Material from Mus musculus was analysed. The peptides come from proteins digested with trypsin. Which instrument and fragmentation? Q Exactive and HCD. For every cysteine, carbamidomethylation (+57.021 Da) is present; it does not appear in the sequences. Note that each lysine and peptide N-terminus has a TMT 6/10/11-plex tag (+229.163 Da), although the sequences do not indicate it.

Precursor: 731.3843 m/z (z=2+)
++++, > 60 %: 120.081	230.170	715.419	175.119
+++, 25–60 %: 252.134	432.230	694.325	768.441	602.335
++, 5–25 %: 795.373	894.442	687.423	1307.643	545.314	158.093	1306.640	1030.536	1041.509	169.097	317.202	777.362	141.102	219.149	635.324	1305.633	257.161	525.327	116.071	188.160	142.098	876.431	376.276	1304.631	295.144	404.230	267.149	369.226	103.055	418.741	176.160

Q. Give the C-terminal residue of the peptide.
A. It is arginine (R).

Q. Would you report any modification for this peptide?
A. Modifications to report: none.

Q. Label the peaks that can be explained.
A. y1 = 175.12; y6 = 768.44; y8 = 1030.54; b1 = 317.20; b2 = 432.23; b4 = 694.33; b5 = 795.37; b6 = 894.44; b7 = 1041.51; y1-NH3 = 158.09; y2-NH3 = 257.16; b5-H2O = 777.36; b6-H2O = 876.43; internal-FF-CO = 267.15; internal-FF = 295.14; imm. F = 120.08; cleaved tag = 230.17

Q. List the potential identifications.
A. SDFDTVFFVR
Match probability: 0.99

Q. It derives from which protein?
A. Myosin-binding protein C, fast-type (Mybpc2, Q5XKE0), residues 886 to 895.

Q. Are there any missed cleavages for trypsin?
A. Zero.

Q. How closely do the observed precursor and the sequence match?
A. The calculated m/z equals 731.3824; accordingly, the error equals +2.6 ppm.